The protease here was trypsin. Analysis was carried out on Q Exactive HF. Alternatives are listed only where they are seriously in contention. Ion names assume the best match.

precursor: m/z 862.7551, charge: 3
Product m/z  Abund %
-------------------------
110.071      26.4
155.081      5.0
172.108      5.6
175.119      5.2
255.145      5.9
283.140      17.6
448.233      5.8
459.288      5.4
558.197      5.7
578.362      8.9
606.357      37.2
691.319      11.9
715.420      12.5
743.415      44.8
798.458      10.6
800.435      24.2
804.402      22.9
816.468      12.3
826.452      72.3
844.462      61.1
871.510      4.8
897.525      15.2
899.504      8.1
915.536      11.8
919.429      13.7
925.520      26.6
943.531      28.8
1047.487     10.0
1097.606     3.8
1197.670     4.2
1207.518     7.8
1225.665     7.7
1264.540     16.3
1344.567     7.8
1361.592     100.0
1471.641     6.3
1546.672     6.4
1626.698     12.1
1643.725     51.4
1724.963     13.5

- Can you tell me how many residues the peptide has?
  20 residues long.

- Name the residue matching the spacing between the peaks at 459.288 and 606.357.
  The step is 147.069; phenylalanine (F) has residue mass 147.068 and matches it.

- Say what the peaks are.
  175.119 y1 +R, 448.233 y3 +C(+57.02)L, 691.319 y5 +NE, 804.402 y6 +I, 919.429 y7 +D, 1047.487 y8 +Q, 1207.518 y9 +C(+57.02), 1264.540 y10 +G, 1361.592 y11 +P, 1546.672 y13 +GQ, 1643.725 y14 +P, 459.288 b2 +(+304.21)-PG, 606.357 b3 +F, 743.415 b4 +H, 844.462 b5 +T, 943.531 b6 +V, 1097.606 b8 +PG, 1225.665 b9 +Q, 1344.567 y11-NH3, 1471.641 y12-H2O, 1626.698 y14-NH3, 826.452 b5-H2O, 925.520 b6-H2O, 578.362 a3, 715.420 a4, 816.468 a5, 915.536 a6, 1197.670 a9, 155.081 internal-PG, 283.140 internal-PGQ, 558.197 internal-PGC(+57.02)QD, 110.071 imm. H

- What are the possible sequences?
  (+304.21)-PGFHTVPGQPGC(+57.02)QDINEC(+57.02)LR, very high

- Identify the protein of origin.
  Prolow-density lipoprotein receptor-related protein 1 (Lrp1, G3V928), residues 3812 to 3831.